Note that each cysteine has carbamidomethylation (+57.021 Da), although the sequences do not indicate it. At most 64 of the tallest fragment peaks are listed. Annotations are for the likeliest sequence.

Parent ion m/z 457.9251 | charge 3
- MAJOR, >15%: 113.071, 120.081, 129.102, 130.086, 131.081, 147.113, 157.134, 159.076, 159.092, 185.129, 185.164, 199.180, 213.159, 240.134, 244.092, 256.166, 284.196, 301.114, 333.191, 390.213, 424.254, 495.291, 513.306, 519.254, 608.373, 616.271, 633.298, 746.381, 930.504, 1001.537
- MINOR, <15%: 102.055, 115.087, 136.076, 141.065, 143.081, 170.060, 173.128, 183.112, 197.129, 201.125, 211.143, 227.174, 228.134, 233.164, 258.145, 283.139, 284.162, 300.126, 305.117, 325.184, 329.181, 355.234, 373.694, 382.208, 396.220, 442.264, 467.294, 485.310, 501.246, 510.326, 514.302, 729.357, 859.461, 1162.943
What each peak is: 147.113 (y1), 333.191 (y2), 390.213 (y3), 519.254 (y4), 633.298 (y5), 746.381 (y6), 373.694 (y6^2+), 859.461 (y7), 930.504 (y8), 1001.537 (y9), 159.076 (b2), 258.145 (b3), 442.264 (b5), 513.306 (b6), 129.102 (y1-18), 130.086 (y1-17), 501.246 (y4-18), 616.271 (y5-17), 729.357 (y6-17), 141.065 (b2-18), 240.134 (b3-18), 424.254 (b5-18), 495.291 (b6-18), 608.373 (b7-18), 131.081 (a2), 485.310 (a6), 115.087 (int. AA-28), 143.081 (int. AA), 157.134 (int. LA-28), 173.128 (int. TV-28), 183.112 (int. TV-18), 185.129 (int. LA), 185.164 (int. VL-28), 199.180 (int. LL-28), 201.125 (int. TV), 213.159 (int. VL), 227.174 (int. LL), 228.134 (int. LN), 244.092 (int. NE), 256.166 (int. LAA), 284.196 (int. VLA), 301.114 (int. NEG), 355.234 (int. VLAA), 102.055 (E immonium), 159.092 (W immonium)
Proposed sequence: GTVLAALLNEGWK (prob. 99%)
Molecular formula: C63H102N16O18
Theoretical neutral mass: 1370.7558 Da
Error: -1.7 ppm
Matched intensity: 88%
Backbone bonds with an ion: 11 of 12
Source protein: 4a-hydroxytetrahydrobiopterin dehydratase (PSYICH_LOCUS11305, A0A9P0D1Y1)
Position in protein: 70-82
Observed mass: 1370.753 Da

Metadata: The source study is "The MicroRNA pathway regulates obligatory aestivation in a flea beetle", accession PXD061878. The biological material was derived from Psylliodes chrysocephalus. The sample was digested using trypsin. The instrument in this experiment was Q Exactive; ions were fragmented by HCD.